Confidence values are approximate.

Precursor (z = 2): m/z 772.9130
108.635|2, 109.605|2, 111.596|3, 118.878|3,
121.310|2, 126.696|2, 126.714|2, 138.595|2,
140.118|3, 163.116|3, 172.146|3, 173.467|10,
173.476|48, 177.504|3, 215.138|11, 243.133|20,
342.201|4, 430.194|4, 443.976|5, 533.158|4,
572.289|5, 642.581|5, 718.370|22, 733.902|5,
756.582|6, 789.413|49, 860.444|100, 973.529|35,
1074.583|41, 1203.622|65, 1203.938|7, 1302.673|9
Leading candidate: ELVETIAATAREIE
ID confidence: very high, 99%
Modifications: none; Molecular formula: C66H113N17O25; Mass error: +1.4 ppm; Cleavages seen: 7 of 13; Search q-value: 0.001; From protein: Pyridoxal-dependent decarboxylase domain-containing protein 1 (PDXDC1, Q6P996); Residues: 587-600; Observed mass: 1543.811 Da; Order not fixed by the main ion series: E1-L2, T9-E14
Assigned peaks: 215.138 -> a2, 243.133 -> b2, 342.201 -> b3, 572.289 -> b5, 718.370 -> y6, 789.413 -> y7, 860.444 -> y8, 973.529 -> y9, 1074.583 -> y10, 1203.622 -> y11, 1302.673 -> y12

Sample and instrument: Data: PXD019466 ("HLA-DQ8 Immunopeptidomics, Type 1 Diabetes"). The sample was obtained from Homo sapiens. Peptides presented by HLA-DQ8 were immunopurified from one EBV-transformed B lymphoblastoid cell line to identify linear, spliced and modified peptides. The design is a single sample split into HPLC fractions, with no comparison between conditions. Cells lysed, HLA-DQ purified with anti-DQ antibody (SPV-L3), peptides eluted with acetic acid, RP-HPLC fractionated, concatenated fractions analysed by nanoLC on Orbitrap Fusion, data-dependent acquisition. Sample details: material: B lymphoblastoid cells (EBV-transformed), HLA-DQ8 immunopurified peptides; extract: anti-HLA-DQ immunoaffinity, acid elution. Protease: none. Measurements were performed with Orbitrap Fusion as the instrument.